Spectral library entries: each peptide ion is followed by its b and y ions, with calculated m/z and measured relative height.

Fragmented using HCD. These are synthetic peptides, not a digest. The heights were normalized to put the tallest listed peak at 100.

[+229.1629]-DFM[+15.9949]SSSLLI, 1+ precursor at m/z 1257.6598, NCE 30
[345.20,37%] <b1>;[492.27,28%] <b2>;[639.30,22%] <b3>;[726.33,16%] <b4>;[813.37,23%] <b5>;[900.40,45%] <b6>;
[1013.48,84%] <b7>;[1126.57,100%] <b8>

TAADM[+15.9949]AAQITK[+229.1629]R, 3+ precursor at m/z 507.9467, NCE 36
[173.09,79%] <b2>;[175.12,21%] <y1>;[244.13,7%] <b3>;[266.69,2%] <y2²⁺>;[317.22,5%] <y3²⁺>;[359.16,2%] <b4>;
[373.76,12%] <y4²⁺>;[437.79,16%] <y5²⁺>;[473.31,56%] <y6²⁺>;[508.82,100%] <y7²⁺>;[532.38,2%] <y2>;[582.34,40%] <y8²⁺>;
[633.42,7%] <y3>;[639.86,44%] <y9²⁺>;[675.37,47%] <y10²⁺>;[710.89,9%] <y11²⁺>;[746.51,7%] <y4>;[874.57,12%] <y5>;
[945.60,12%] <y6>;[1016.64,7%] <y7>

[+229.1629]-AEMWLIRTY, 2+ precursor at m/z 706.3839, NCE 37
[182.08,12%] <y1>;[283.13,19%] <y2>;[301.21,27%] <b1>;[430.25,55%] <b2>;[439.23,15%] <y3>;[552.31,14%] <y4>;
[561.29,81%] <b3>;[565.32,58%] <b7²⁺>;[615.85,14%] <b8²⁺>;[665.40,11%] <y5>;[747.37,100%] <b4>;[851.48,16%] <y6>;
[860.45,92%] <b5>;[973.54,22%] <b6>;[982.52,30%] <y7>;[1111.56,20%] <y8>